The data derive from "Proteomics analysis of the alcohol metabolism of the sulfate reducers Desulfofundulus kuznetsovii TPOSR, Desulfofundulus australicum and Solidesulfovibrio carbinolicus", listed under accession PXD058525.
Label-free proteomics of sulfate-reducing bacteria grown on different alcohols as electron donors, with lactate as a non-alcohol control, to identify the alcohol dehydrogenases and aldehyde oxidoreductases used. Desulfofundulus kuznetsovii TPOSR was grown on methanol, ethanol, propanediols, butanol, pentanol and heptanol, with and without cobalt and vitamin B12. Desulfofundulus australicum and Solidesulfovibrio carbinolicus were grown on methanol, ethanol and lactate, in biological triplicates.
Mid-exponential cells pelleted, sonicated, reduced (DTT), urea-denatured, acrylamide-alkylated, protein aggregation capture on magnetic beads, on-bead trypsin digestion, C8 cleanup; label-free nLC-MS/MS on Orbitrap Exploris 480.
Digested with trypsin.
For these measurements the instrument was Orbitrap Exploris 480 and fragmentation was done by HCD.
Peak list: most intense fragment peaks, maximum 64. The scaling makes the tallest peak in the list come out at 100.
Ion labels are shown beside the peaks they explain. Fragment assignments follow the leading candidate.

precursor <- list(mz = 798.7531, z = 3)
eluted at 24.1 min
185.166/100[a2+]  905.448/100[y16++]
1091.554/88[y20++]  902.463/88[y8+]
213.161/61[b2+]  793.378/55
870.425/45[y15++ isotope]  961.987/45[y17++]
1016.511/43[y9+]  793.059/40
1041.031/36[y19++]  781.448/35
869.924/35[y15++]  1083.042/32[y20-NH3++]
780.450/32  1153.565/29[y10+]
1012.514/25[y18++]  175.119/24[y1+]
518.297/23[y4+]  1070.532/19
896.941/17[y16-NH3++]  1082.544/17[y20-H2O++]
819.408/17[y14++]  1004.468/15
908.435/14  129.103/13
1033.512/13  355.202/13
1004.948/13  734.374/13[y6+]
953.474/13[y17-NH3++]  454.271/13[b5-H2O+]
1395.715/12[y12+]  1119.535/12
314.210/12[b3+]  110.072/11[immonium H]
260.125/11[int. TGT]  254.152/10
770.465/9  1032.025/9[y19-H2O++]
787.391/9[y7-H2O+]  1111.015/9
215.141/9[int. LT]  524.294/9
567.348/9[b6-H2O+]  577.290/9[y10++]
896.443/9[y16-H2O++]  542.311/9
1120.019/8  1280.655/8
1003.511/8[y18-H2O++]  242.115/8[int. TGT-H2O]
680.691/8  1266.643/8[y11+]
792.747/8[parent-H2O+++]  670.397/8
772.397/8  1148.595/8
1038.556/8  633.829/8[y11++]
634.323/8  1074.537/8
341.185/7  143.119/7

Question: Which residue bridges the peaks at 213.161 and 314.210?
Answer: Measured gap 101.049 versus residue mass 101.048: a match to threonine (T).

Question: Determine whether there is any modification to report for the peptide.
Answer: No reportable modification.

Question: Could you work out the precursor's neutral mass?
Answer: Neutral mass = 3 × (m/z − 1.00728) = 2393.237 Da.

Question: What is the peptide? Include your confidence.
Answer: VLTGTIATNQELHNPATDTLER (0.99)

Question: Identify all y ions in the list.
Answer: y1, y4, y6, y8, y9, y10, y11, y12, y14, y15, y16, y17, y18, y19 and y20.